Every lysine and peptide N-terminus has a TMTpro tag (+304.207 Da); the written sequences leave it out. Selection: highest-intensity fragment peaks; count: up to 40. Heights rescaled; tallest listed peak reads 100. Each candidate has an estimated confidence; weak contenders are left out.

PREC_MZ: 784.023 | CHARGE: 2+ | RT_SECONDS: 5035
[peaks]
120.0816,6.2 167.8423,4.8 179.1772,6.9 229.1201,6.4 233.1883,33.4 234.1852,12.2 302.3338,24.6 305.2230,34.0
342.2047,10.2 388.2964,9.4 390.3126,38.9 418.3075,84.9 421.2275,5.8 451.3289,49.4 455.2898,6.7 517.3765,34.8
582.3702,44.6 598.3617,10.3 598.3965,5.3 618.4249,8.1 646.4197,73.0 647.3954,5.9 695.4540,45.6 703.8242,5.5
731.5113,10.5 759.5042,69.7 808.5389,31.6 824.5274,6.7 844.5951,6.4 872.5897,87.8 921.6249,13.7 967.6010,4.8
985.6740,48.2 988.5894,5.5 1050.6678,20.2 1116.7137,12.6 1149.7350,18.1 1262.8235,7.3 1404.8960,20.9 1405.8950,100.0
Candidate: IVEILLMK
Reliability: firm, 99%
Alternatives: none found
Modifications: only the fixed ones | Elemental formula: C61[13C]14H133N11[15N]4O17S | Theoretical neutral mass: 1566.0076 Da | Matched intensity: 70% | Cleavages seen: 7 of 7 | Precursor neutral mass: 1566.031 Da | Residues whose order the peaks leave open: none
Annotation: 229.1201: internal VE | 342.2047: internal VEI | 390.3126: a1 | 418.3075: b1 | 451.3289: y1 | 455.2898: internal VEIL | 517.3765: b2 | 582.3702: y2 | 618.4249: a3 | 646.4197: b3 | 695.4540: y3 | 731.5113: a4 | 759.5042: b4 | 808.5389: y4 | 844.5951: a5 | 872.5897: b5 | 921.6249: y5 | 985.6740: b6 | 1050.6678: y6 | 1116.7137: b7 | 1149.7350: y7

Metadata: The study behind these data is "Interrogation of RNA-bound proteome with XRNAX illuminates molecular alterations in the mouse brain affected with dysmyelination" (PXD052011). Sample source (organism): Mus musculus. The sample: material: whole brain. Digest: trypsin. MS instrument: Q Exactive HF-X | fragmentation: HCD.